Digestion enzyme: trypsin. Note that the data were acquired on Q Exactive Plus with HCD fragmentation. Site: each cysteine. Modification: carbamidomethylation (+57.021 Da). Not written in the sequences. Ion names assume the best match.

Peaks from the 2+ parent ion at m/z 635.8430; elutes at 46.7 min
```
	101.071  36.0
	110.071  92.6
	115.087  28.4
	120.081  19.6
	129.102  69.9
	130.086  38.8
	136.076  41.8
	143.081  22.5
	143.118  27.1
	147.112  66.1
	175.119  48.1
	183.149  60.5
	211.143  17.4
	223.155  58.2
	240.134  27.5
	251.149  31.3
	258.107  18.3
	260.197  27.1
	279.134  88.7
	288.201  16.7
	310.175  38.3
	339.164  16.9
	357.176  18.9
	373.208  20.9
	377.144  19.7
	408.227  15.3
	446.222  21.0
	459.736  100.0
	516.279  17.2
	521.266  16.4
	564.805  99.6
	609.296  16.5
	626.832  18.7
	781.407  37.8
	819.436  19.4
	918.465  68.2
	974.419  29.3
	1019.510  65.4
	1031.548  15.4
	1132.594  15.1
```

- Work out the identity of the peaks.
  Q immonium (101.071) | H immonium (110.071) | a2 (115.087) | y1-H2O (129.102) | y1-NH3 (130.086) | Y immonium (136.076) | b2 (143.081) | y1 (147.112) | int PI-CO (183.149) | int PI (211.143) | int IH-CO (223.155) | b3 (240.134) | int IH (251.149) | int EQ (258.107) | y2 (310.175) | y7²⁺ (459.736) | y8²⁺ (516.279) | y9²⁺ (564.805) | prec-H2O²⁺ (626.832) | y6 (781.407) | y7 (918.465) | y8 (1031.548)

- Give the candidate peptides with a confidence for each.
  * AAPIHEQTLYK 99%